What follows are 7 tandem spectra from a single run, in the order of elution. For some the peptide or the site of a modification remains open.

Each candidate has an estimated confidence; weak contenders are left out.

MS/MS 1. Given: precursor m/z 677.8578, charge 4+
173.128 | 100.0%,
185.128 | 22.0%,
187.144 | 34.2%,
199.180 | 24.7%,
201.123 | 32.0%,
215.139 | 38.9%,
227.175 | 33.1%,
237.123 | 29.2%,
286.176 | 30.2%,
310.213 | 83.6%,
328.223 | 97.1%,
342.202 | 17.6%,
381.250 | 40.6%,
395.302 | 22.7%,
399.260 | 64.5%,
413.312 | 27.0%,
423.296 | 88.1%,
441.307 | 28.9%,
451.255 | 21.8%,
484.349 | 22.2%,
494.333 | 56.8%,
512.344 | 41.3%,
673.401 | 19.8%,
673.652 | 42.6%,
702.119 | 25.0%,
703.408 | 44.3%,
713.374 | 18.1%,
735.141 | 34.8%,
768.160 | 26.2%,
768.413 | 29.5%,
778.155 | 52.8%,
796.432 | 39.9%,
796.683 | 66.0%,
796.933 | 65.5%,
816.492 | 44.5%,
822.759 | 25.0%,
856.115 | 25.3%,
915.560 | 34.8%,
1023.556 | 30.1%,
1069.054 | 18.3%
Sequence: AAVDTIGIC[+57.0215]KEVGELQSFVARTTNK isolated at M+1
Chance of being right: 30%
Other possibilities: something unlisted (prob. 70%)
Measured neutral mass: 2707.402 Da (M+1 peak)
Peaks accounted for:
173.128 | 100.0% (none),
185.128 | 22.0% (none),
187.144 | 34.2% (none),
199.180 | 24.7% (none),
201.123 | 32.0% (none),
215.139 | 38.9% (none),
227.175 | 33.1% (none),
237.123 | 29.2% (none),
286.176 | 30.2% (none),
310.213 | 83.6% (none),
328.223 | 97.1% (none),
342.202 | 17.6% (none),
381.250 | 40.6% (none),
395.302 | 22.7% (none),
399.260 | 64.5% (none),
413.312 | 27.0% (none),
423.296 | 88.1% (none),
441.307 | 28.9% (none),
451.255 | 21.8% (none),
484.349 | 22.2% (none),
494.333 | 56.8% (none),
512.344 | 41.3% (none),
673.401 | 19.8% (none),
673.652 | 42.6% (none),
702.119 | 25.0% (none),
703.408 | 44.3% (none),
713.374 | 18.1% (none),
735.141 | 34.8% (none),
768.160 | 26.2% (none),
768.413 | 29.5% (none),
778.155 | 52.8% (none),
796.432 | 39.9% (none),
796.683 | 66.0% (none),
796.933 | 65.5% (none),
816.492 | 44.5% (none),
822.759 | 25.0% (y22+++),
856.115 | 25.3% (none),
915.560 | 34.8% (none),
1023.556 | 30.1% (y9),
1069.054 | 18.3% (y19++)

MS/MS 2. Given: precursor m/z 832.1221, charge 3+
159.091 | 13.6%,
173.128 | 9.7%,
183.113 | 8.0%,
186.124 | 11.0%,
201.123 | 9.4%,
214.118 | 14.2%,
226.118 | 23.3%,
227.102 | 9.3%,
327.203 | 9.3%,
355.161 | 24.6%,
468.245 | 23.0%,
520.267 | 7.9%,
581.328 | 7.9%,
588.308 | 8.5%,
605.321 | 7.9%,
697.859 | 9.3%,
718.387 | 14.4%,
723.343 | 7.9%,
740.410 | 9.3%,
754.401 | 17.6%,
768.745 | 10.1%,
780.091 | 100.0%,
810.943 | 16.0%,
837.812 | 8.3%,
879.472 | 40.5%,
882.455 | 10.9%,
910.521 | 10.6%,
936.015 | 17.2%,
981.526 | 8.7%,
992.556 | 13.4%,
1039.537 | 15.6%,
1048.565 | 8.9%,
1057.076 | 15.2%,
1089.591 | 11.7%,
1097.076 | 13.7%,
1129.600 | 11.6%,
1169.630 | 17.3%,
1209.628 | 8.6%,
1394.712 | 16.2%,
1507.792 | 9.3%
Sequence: GVPQEIIHLIGQGISAH[+57.0215]VAGAAGNK
Chance of being right: 35%
Other possibilities: something unlisted (prob. 65%)
Measured neutral mass: 2493.344 Da
Peaks accounted for:
159.091 | 13.6% (none),
173.128 | 9.7% (int(IS-CO)),
183.113 | 8.0% (int(IS-H2O)),
186.124 | 11.0% (none),
201.123 | 9.4% (int(IS)),
214.118 | 14.2% (none),
226.118 | 23.3% (int(PQ)),
227.102 | 9.3% (none),
327.203 | 9.3% (none),
355.161 | 24.6% (int(PQE)),
468.245 | 23.0% (int(PQEI)),
520.267 | 7.9% (y11++),
581.328 | 7.9% (int(PQEII)),
588.308 | 8.5% (y7),
605.321 | 7.9% (y13++),
697.859 | 9.3% (y15++),
718.387 | 14.4% (int(PQEIIH)),
723.343 | 7.9% (none),
740.410 | 9.3% (none),
754.401 | 17.6% (y16++),
768.745 | 10.1% (none),
780.091 | 100.0% (y23+++),
810.943 | 16.0% (y17++),
837.812 | 8.3% (none),
879.472 | 40.5% (y18++),
882.455 | 10.9% (none),
910.521 | 10.6% (none),
936.015 | 17.2% (y19++),
981.526 | 8.7% (none),
992.556 | 13.4% (y20++),
1039.537 | 15.6% (none),
1048.565 | 8.9% (y21-NH3++),
1057.076 | 15.2% (y21++),
1089.591 | 11.7% (none),
1097.076 | 13.7% (none),
1129.600 | 11.6% (none),
1169.630 | 17.3% (y23++),
1209.628 | 8.6% (y13),
1394.712 | 16.2% (y15),
1507.792 | 9.3% (y16)

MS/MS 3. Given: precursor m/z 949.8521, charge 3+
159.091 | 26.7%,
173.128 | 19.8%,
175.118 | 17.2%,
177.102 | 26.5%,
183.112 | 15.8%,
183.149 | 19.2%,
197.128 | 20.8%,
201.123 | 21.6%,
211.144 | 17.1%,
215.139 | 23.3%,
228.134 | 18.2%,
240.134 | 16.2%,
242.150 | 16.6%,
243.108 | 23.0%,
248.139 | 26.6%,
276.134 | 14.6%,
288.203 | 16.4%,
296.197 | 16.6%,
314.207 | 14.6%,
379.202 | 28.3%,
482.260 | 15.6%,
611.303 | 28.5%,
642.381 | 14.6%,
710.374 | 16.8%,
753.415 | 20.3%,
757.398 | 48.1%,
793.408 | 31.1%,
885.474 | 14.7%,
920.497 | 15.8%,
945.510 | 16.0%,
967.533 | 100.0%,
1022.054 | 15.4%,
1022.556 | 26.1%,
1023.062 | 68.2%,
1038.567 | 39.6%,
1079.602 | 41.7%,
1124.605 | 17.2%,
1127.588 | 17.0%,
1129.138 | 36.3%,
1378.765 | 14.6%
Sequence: LSPNELVNVSISTNNLLAPLPPPYQR isolated at M+1
Chance of being right: 90%
Other possibilities: none close
Molecular formula: C128H208N34O39
Bond coverage: 7 of 25
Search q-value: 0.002
Protein's organism: Drosophila melanogaster
Measured neutral mass: 2846.534 Da (M+1 peak)
Peaks accounted for:
159.091 | 26.7% (none),
173.128 | 19.8% (a2),
175.118 | 17.2% (y1),
177.102 | 26.5% (none),
183.112 | 15.8% (b2-H2O),
183.149 | 19.2% (none),
197.128 | 20.8% (none),
201.123 | 21.6% (b2),
211.144 | 17.1% (none),
215.139 | 23.3% (none),
228.134 | 18.2% (none),
240.134 | 16.2% (none),
242.150 | 16.6% (none),
243.108 | 23.0% (none),
248.139 | 26.6% (none),
276.134 | 14.6% (none),
288.203 | 16.4% (none),
296.197 | 16.6% (none),
314.207 | 14.6% (none),
379.202 | 28.3% (y6++),
482.260 | 15.6% (none),
611.303 | 28.5% (none),
642.381 | 14.6% (none),
710.374 | 16.8% (none),
753.415 | 20.3% (b7),
757.398 | 48.1% (y6),
793.408 | 31.1% (none),
885.474 | 14.7% (none),
920.497 | 15.8% (none),
945.510 | 16.0% (none),
967.533 | 100.0% (y8),
1022.054 | 15.4% (none),
1022.556 | 26.1% (none),
1023.062 | 68.2% (none),
1038.567 | 39.6% (y9),
1079.602 | 41.7% (none),
1124.605 | 17.2% (none),
1127.588 | 17.0% (none),
1129.138 | 36.3% (none),
1378.765 | 14.6% (y12)

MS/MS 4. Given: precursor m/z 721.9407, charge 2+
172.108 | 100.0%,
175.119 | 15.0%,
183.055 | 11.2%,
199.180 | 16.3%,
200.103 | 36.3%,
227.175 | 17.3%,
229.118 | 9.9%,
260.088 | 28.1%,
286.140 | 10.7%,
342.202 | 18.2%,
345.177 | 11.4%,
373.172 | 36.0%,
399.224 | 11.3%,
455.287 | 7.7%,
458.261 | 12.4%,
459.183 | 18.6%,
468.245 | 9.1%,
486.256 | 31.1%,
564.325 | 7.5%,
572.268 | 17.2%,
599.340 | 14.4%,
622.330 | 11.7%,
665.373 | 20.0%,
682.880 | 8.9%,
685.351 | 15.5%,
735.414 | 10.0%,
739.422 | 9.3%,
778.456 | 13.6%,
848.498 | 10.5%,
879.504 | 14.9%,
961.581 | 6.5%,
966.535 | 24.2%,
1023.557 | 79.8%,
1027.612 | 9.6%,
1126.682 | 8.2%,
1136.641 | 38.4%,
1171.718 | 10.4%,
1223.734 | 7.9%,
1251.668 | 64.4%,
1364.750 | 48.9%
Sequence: SALPLLLLGYQVR
Chance of being right: 90%
Other possibilities: none close
Molecular formula: C68H115N17O17
Bond coverage: 6 of 12
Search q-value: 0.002
Protein's organism: Drosophila melanogaster
Measured neutral mass: 1441.867 Da
Peaks accounted for:
172.108 | 100.0% (none),
175.119 | 15.0% (y1),
183.055 | 11.2% (none),
199.180 | 16.3% (none),
200.103 | 36.3% (none),
227.175 | 17.3% (none),
229.118 | 9.9% (none),
260.088 | 28.1% (none),
286.140 | 10.7% (none),
342.202 | 18.2% (none),
345.177 | 11.4% (none),
373.172 | 36.0% (none),
399.224 | 11.3% (none),
455.287 | 7.7% (none),
458.261 | 12.4% (none),
459.183 | 18.6% (none),
468.245 | 9.1% (none),
486.256 | 31.1% (none),
564.325 | 7.5% (none),
572.268 | 17.2% (none),
599.340 | 14.4% (none),
622.330 | 11.7% (y5),
665.373 | 20.0% (none),
682.880 | 8.9% (none),
685.351 | 15.5% (none),
735.414 | 10.0% (y6),
739.422 | 9.3% (none),
778.456 | 13.6% (none),
848.498 | 10.5% (y7),
879.504 | 14.9% (none),
961.581 | 6.5% (y8),
966.535 | 24.2% (none),
1023.557 | 79.8% (none),
1027.612 | 9.6% (none),
1126.682 | 8.2% (none),
1136.641 | 38.4% (none),
1171.718 | 10.4% (y10),
1223.734 | 7.9% (none),
1251.668 | 64.4% (none),
1364.750 | 48.9% (none)

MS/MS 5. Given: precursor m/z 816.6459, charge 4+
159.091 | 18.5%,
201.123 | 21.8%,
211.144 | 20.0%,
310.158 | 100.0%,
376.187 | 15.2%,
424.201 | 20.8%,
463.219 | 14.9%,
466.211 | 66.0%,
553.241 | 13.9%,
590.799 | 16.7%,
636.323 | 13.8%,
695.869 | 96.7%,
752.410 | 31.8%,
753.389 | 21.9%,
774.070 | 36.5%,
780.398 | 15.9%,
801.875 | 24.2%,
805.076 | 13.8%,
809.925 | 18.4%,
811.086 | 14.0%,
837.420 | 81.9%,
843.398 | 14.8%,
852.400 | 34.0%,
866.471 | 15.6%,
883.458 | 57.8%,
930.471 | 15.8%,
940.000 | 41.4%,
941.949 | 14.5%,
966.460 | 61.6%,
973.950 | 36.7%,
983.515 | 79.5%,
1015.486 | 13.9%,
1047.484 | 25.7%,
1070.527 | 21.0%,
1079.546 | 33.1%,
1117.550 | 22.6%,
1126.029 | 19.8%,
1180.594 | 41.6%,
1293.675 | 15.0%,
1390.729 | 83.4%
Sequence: LSNSPC[+57.0215]ALVAGVFGWTGNMERLAM[+15.9949]SNAHQK isolated at M+1
Chance of being right: 65%
Other possibilities: LSNSPC[+57.0215]ALVAGVFGWTGNM[+15.9949]ERLAMSNAHQK isolated at M+1 (prob. 25%)
Protein's organism: Drosophila melanogaster
Measured neutral mass: 3262.554 Da (M+1 peak)
Peaks accounted for under the best match:
159.091 | 18.5% (imm(W)),
201.123 | 21.8% (b2),
211.144 | 20.0% (none),
310.158 | 100.0% (none),
376.187 | 15.2% (none),
424.201 | 20.8% (none),
463.219 | 14.9% (none),
466.211 | 66.0% (none),
553.241 | 13.9% (none),
590.799 | 16.7% (none),
636.323 | 13.8% (none),
695.869 | 96.7% (none),
752.410 | 31.8% (none),
753.389 | 21.9% (none),
774.070 | 36.5% (none),
780.398 | 15.9% (none),
801.875 | 24.2% (y14++),
805.076 | 13.8% (none),
809.925 | 18.4% (none),
811.086 | 14.0% (none),
837.420 | 81.9% (none),
843.398 | 14.8% (b8),
852.400 | 34.0% (y15++),
866.471 | 15.6% (none),
883.458 | 57.8% (none),
930.471 | 15.8% (none),
940.000 | 41.4% (none),
941.949 | 14.5% (y17-CH4SO++),
966.460 | 61.6% (none),
973.950 | 36.7% (y17++),
983.515 | 79.5% (none),
1015.486 | 13.9% (y18-CH4SO++),
1047.484 | 25.7% (y18++),
1070.527 | 21.0% (b11),
1079.546 | 33.1% (none),
1117.550 | 22.6% (none),
1126.029 | 19.8% (none),
1180.594 | 41.6% (none),
1293.675 | 15.0% (none),
1390.729 | 83.4% (none)

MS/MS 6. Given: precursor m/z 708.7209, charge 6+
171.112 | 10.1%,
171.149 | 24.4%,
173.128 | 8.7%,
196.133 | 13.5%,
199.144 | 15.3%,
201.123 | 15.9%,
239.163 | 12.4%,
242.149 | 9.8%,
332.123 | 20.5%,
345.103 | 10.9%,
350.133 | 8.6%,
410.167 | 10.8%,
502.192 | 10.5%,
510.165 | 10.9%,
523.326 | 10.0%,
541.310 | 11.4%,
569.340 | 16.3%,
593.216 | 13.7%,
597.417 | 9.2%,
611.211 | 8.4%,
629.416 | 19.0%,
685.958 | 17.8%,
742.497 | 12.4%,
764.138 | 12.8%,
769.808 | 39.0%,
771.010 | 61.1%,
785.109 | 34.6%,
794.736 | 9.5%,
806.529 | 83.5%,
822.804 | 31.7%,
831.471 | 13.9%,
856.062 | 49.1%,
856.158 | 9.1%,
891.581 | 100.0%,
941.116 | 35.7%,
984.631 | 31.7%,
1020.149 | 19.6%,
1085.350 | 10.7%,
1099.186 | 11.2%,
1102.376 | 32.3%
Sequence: VVVVEDHYQQGGLGEAVLSALAGERNFVVKHLYVPTVPR isolated at M+1
Chance of being right: 60%
Other possibilities: something unlisted (prob. 40%)
Measured neutral mass: 4246.282 Da (M+1 peak)
Peaks accounted for:
171.112 | 10.1% (none),
171.149 | 24.4% (a2),
173.128 | 8.7% (none),
196.133 | 13.5% (none),
199.144 | 15.3% (b2),
201.123 | 15.9% (none),
239.163 | 12.4% (none),
242.149 | 9.8% (none),
332.123 | 20.5% (none),
345.103 | 10.9% (none),
350.133 | 8.6% (none),
410.167 | 10.8% (none),
502.192 | 10.5% (none),
510.165 | 10.9% (none),
523.326 | 10.0% (none),
541.310 | 11.4% (y9++),
569.340 | 16.3% (y5),
593.216 | 13.7% (none),
597.417 | 9.2% (none),
611.211 | 8.4% (none),
629.416 | 19.0% (none),
685.958 | 17.8% (none),
742.497 | 12.4% (none),
764.138 | 12.8% (none),
769.808 | 39.0% (none),
771.010 | 61.1% (none),
785.109 | 34.6% (y21+++),
794.736 | 9.5% (none),
806.529 | 83.5% (none),
822.804 | 31.7% (y22+++),
831.471 | 13.9% (y7),
856.062 | 49.1% (none),
856.158 | 9.1% (none),
891.581 | 100.0% (none),
941.116 | 35.7% (none),
984.631 | 31.7% (none),
1020.149 | 19.6% (none),
1085.350 | 10.7% (none),
1099.186 | 11.2% (none),
1102.376 | 32.3% (none)

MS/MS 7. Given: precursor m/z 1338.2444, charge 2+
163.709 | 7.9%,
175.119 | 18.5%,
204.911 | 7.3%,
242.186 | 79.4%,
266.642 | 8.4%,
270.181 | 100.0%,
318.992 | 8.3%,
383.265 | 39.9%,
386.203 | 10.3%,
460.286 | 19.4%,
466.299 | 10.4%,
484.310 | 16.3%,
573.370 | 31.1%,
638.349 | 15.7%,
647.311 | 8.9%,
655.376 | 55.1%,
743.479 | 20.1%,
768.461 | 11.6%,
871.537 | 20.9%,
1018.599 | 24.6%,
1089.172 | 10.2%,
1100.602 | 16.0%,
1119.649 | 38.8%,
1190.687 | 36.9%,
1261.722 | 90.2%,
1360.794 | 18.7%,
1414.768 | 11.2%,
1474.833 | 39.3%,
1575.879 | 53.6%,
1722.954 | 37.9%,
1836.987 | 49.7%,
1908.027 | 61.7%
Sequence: [+57.0215]-VLITGGGIANFTNVAATFQGIITALR
Chance of being right: 70%
Other possibilities: something unlisted (prob. 30%)
Measured neutral mass: 2674.474 Da
Peaks accounted for:
163.709 | 7.9% (none),
175.119 | 18.5% (y1),
204.911 | 7.3% (none),
242.186 | 79.4% (a2),
266.642 | 8.4% (none),
270.181 | 100.0% (b2),
318.992 | 8.3% (none),
383.265 | 39.9% (b3),
386.203 | 10.3% (int(TNVA)),
460.286 | 19.4% (y4),
466.299 | 10.4% (b4-H2O),
484.310 | 16.3% (b4),
573.370 | 31.1% (y5),
638.349 | 15.7% (none),
647.311 | 8.9% (none),
655.376 | 55.1% (b7),
743.479 | 20.1% (y7),
768.461 | 11.6% (b8),
871.537 | 20.9% (y8),
1018.599 | 24.6% (y9),
1089.172 | 10.2% (none),
1100.602 | 16.0% (b11),
1119.649 | 38.8% (y10),
1190.687 | 36.9% (y11),
1261.722 | 90.2% (y12),
1360.794 | 18.7% (y13),
1414.768 | 11.2% (b14),
1474.833 | 39.3% (y14),
1575.879 | 53.6% (y15),
1722.954 | 37.9% (y16),
1836.987 | 49.7% (y17),
1908.027 | 61.7% (y18)

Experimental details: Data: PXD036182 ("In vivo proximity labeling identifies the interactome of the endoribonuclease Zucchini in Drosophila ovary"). The sample under study is from Drosophila melanogaster. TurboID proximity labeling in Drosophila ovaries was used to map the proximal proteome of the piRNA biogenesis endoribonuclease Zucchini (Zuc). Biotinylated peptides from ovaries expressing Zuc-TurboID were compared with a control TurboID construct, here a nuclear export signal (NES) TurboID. Conditions of this sample: material: ovary; genotype: transgenic Zucchini-TurboID; treatment: bait: Zucchini-TurboID; extract: streptavidin-enriched biotinylated peptides. Cleavage enzyme: trypsin. Spectra from Orbitrap Eclipse, fragmentation method HCD.